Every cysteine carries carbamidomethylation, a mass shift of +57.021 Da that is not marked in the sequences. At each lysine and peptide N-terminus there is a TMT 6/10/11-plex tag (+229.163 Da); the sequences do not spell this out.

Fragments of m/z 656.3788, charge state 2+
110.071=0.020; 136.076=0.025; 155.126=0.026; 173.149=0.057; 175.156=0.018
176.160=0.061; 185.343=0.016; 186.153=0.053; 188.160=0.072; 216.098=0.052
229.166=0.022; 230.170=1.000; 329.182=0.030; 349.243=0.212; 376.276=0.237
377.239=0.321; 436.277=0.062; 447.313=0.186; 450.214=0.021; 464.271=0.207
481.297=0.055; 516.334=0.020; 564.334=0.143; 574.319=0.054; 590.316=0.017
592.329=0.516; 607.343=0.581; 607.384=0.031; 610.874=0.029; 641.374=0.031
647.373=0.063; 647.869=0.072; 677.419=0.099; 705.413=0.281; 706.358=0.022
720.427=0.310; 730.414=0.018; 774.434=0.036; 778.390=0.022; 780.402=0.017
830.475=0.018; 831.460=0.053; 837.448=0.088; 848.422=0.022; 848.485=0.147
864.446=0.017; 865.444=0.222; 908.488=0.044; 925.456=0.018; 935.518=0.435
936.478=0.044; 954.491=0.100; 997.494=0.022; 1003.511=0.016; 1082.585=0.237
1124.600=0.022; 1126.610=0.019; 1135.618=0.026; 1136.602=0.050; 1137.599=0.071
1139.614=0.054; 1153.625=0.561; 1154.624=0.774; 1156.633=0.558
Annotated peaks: 376.28 (y1) | 447.31 (y2) | 607.34 (y3) | 720.43 (y4) | 848.49 (y5) | 935.52 (y6) | 377.24 (b1) | 464.27 (b2) | 592.33 (b3) | 705.41 (b4) | 865.44 (b5) | 936.48 (b6) | 590.32 (y3-NH3) | 831.46 (y5-NH3) | 574.32 (b3-H2O) | 848.42 (b5-NH3) | 349.24 (a1) | 436.28 (a2) | 564.33 (a3) | 677.42 (a4) | 837.45 (a5) | 908.49 (a6) | 647.37 (prec-H2O++) | 647.87 (prec-NH3++) | 216.10 (SQ internal) | 329.18 (SQI internal) | 230.17 (tag ion)
Candidate sequences:
1. FSQICAK [0.99]
Modifications: only the fixed ones
Precursor mass error: +0.6 ppm
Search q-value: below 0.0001
Protein match: ATP synthase F(1) complex subunit epsilon, mitochondrial (Atp5f1e, P56382)
Location: 15-21
Precursor neutral mass: 1310.743 Da
Order not fixed by the main ion series: none

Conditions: The sample was taken from Mus musculus. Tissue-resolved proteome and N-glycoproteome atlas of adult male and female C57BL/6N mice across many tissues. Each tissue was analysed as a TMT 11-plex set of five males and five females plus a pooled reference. The sample: strain: C57BL/6N; sex: male and female mixed in TMT set. The proteins had been digested by trypsin. The instrument in this experiment was Orbitrap Exploris 240; ions were fragmented by HCD.